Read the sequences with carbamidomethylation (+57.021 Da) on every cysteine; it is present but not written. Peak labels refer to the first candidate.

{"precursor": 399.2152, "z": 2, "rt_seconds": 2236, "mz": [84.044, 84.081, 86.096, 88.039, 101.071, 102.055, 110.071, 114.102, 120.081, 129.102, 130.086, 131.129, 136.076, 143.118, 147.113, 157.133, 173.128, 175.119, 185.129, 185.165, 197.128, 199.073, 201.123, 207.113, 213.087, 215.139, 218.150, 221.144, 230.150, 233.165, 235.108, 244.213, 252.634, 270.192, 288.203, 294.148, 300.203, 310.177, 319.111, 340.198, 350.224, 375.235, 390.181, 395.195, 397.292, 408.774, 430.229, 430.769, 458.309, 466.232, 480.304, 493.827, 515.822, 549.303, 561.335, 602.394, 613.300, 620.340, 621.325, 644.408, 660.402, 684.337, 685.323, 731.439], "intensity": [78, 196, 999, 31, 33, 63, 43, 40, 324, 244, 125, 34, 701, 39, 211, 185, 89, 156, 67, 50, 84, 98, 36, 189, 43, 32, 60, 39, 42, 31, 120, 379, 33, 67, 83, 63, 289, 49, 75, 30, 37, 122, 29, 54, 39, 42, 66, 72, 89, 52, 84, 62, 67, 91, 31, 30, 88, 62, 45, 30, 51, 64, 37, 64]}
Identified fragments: 84.081: Imm-K-NH3, 86.096: Imm-L/I, 120.081: Imm-F, 129.102: y1-H2O, 130.086: y1-NH3, 147.113: y1, 157.133: a2, 185.129: b2, 230.150: y2-CH4SO, 294.148: y2, 395.195: y3, 466.232: y4, 549.303: y5-CH4SO, 613.300: y5, 620.340: y6-CH4SO, 684.337: y6
ID: LAFATM[+15.9949]K, 0.98
Mass error: +0.7 ppm; Intensity explained: 41%; From protein: Longin domain-containing protein (EHI_168380, A0A8U0WPJ3); Position in protein: 99-105; Organism: Entamoeba histolytica; Measured neutral mass: 796.416 Da

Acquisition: Species of origin: Entamoeba histolytica HM-1:IMSS. Experimental condition: strain: HM-1:IMSS; material: trophozoites; genotype: empty vector (pEhEx-HA mock); treatment: DSP crosslinking; medium: BIS medium; extract: anti-HA co-immunoprecipitation eluate. Protease for the digest: trypsin. For these measurements the instrument was Orbitrap Fusion Lumos.